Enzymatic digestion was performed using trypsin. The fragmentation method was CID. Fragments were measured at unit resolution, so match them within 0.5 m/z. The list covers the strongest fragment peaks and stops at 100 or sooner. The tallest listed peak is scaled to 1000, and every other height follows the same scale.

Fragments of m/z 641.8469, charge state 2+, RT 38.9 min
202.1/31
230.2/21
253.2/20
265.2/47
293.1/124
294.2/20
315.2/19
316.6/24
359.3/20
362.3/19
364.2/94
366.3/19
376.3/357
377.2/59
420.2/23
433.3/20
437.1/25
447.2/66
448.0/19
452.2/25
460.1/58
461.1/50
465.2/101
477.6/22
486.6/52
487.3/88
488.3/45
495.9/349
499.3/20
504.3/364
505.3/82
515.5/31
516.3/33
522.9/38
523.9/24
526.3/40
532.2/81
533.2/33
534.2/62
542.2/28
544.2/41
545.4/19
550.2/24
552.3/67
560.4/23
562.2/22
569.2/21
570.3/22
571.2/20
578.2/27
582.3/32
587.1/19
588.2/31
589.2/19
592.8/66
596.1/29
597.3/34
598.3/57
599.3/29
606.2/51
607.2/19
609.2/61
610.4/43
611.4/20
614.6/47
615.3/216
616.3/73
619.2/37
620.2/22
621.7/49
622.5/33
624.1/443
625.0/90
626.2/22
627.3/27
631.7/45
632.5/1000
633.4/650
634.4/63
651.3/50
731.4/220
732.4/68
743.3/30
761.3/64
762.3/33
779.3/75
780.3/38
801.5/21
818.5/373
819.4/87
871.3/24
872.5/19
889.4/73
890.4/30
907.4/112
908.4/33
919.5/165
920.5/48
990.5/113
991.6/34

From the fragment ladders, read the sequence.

The neutral mass is 1281.679 Da for the 2+ precursor at m/z 641.8469.

y ladder (C-terminus first), start = water + proton (19.018):
y1 376.3: +357.3 = K(+229.16)
y2 504.3: +128.0 = Q
y4 731.4: +227.1 = tentatively A + R, or L/I + N, or Q + V, order unknown
y5 818.5: +87.1 = S
y6 919.5: +101.0 = T
y7 990.5: +71.0 = A
From the last y ion up to MH+: 292.2 = tentatively E + Y, order unknown

b-ion ladder, read starting at the N-terminus, from a single proton (1.007):
b2 293.1: +292.1 = tentatively E + Y, order unknown
b3 364.2: +71.1 = A
b4 465.2: +101.0 = T
b 651.3: +186.1 = tentatively W, or A + D, or E + G, or S + V, order unknown
b 779.3: +128.0 = Q
b 907.4: +128.1 = Q
Delta mass, final b ion to full peptide (MH+ minus water): 357.3 = K(+229.16)

The complement of y 731.4 lies 99.0 from b 651.3: V

That gives <292.1>ATSVQQK(+229.16); these steps do not settle the rest.

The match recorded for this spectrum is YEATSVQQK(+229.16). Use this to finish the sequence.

292.1: YE, 292.106 by calculation
Its calculated mass is 1281.677 Da, and the precursor gives 1281.679.

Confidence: 0.99
Peaks accounted for:
293.1 b2
364.2 b3
376.3 y1
377.2 y1 13C
447.2 b4-18
448.0 b4-18 13C
465.2 b4
487.3 y2-17
495.9 y7^2
504.3 y2
505.3 y2 13C
534.2 b5-18
615.3 y3-17
616.3 y3-17 13C
651.3 b6
731.4 y4
732.4 y4 13C
761.3 b7-18
779.3 b7
780.3 b7 13C
801.5 y5-17
818.5 y5
819.4 y5 13C
889.4 b8-18
907.4 b8
908.4 b8 13C
919.5 y6
920.5 y6 13C
990.5 y7
991.6 y7 13C